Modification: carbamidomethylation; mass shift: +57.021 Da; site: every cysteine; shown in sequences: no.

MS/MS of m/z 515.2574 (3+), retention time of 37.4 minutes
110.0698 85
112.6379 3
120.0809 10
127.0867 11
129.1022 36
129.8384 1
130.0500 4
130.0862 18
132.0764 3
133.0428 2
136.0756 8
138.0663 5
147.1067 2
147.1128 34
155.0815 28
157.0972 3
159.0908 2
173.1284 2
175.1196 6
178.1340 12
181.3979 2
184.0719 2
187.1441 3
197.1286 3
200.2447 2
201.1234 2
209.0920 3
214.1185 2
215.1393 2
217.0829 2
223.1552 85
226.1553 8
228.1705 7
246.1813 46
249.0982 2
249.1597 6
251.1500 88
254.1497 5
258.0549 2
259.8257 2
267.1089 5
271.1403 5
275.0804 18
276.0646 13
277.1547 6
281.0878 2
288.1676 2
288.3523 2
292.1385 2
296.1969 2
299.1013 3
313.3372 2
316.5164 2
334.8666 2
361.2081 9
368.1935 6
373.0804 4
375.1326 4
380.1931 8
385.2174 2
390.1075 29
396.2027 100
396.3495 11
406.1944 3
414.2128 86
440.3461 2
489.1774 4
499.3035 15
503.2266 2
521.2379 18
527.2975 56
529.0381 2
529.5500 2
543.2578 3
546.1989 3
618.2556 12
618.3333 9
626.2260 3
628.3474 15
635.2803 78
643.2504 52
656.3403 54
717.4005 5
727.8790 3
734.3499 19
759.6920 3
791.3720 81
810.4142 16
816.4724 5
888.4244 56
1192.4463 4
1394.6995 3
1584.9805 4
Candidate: HIYLEPGVNCDVK (secure)
Chemical formula: C68H106N18O21S; Mass error: +0.2 ppm; Backbone bonds with an ion: 11 of 12; Measured neutral mass: 1542.750 Da; Order not fixed by the main ion series: H1-I2
Fragment ions:
b3-H2O 396.2027
b2 251.1500
b3 414.2128
a2 223.1552
imm H 110.0698
y7 791.3720
y5 635.2803
y8 888.4244
b4 527.2975
b5 656.3403
int. PGVNCD 643.2504
y2 246.1813
y1-H2O 129.1022
y1 147.1128
int. NCD 390.1075
int. PG 155.0815
y6 734.3499
int. NC 275.0804
y4 521.2379
y1-NH3 130.0862
b7 810.4142
a4 499.3035
a5 628.3474
int. CD 276.0646
y5-NH3 618.2556
int. PG-CO 127.0867
y3 361.2081
imm Y 136.0756
y2-H2O 228.1705
int. IY 277.1547
int. IY-CO 249.1597
b6-H2O^2 368.1935
int. GVN 271.1403
int. PGV 254.1497
int. CDV 375.1326
int. VNCD 489.1774
int. YLE 406.1944
int. GV 157.0972
y4-H2O 503.2266
int. VN 214.1185
imm C(cam) 133.0428

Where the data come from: organism=Schistosoma mansoni. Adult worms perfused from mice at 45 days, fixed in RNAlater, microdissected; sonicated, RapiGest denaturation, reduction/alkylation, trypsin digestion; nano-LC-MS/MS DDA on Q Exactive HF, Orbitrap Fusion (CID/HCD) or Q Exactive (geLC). Experimental condition: material: esophageal fragment; time: adult, 45 days after mouse infection. enzyme=trypsin.